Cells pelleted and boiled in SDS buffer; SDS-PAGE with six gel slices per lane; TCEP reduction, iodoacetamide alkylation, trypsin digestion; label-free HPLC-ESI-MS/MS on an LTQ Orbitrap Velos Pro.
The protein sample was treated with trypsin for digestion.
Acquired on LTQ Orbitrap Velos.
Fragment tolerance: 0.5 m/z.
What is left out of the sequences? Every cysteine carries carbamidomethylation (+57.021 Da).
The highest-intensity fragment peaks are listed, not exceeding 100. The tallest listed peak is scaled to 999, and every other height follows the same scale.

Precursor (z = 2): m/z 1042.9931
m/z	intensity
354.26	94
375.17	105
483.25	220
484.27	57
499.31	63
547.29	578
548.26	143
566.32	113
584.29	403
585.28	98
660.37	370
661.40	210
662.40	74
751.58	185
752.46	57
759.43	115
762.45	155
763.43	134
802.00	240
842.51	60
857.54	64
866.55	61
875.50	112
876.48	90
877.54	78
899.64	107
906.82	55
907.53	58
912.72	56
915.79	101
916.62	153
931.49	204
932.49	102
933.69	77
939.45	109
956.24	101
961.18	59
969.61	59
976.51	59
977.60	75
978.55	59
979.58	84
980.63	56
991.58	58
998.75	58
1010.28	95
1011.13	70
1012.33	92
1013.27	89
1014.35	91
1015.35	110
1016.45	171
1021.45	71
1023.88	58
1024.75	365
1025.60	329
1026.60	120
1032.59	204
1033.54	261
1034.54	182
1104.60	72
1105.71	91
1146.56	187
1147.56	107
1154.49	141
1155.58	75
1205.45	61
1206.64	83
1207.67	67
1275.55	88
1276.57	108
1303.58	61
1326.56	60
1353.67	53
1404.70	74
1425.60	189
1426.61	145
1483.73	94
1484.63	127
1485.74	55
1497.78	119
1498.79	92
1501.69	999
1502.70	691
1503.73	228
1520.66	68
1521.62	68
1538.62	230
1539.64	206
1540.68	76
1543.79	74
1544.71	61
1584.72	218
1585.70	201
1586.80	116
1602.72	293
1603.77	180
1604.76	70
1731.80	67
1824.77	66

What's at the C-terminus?
The residue is arginine (R).

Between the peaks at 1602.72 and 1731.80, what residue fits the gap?
The separation is 129.08, consistent with glutamate (E) at residue mass 129.04.

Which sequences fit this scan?
[+26.0157]-VEVETPEENTGDVIGDLSR (90%)

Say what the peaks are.
y14 = 1501.69 | y14 isotope = 1502.70 | y5 = 547.29 | b5 = 584.29 | y6 = 660.37 | y15 = 1602.72 | y15(2+) = 802.00 | b14 = 1538.62 | b4 = 483.25 | y15-18 = 1584.72 | y6 isotope = 661.40 | b14 isotope = 1539.64 | y10 = 1032.59 | y9 = 931.49 | b13 = 1425.60 | y11 = 1146.56 | y14(2+) = 751.58 | y15 isotope = 1603.77 | b13 isotope = 1426.61 | y5 isotope = 548.26 | b10 = 1154.49 | y14-17 = 1484.63 | y7 = 759.43 | b5-18 = 566.32 | b8 = 939.45 | y11 isotope = 1147.56 | y3 = 375.17 | y9 isotope = 932.49 | b5 isotope = 585.28 | y14-18 = 1483.73 | b3 = 354.26 | y12 = 1275.55 | b10 isotope = 1155.58 | y13 = 1404.70 | b14-18 = 1520.66 | y16 = 1731.80 | y16(2+) = 866.55 | b12 = 1326.56 | b4 isotope = 484.27 | y14-17 isotope = 1485.74

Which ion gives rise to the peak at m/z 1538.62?
At m/z 1538.62 the ion is b14, which denotes the first 14 residues (VEVETPEENTGDVI), charge 1+.

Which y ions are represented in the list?
y3, y5, y6, y7, y9, y10, y11, y12, y13, y14, y15 and y16.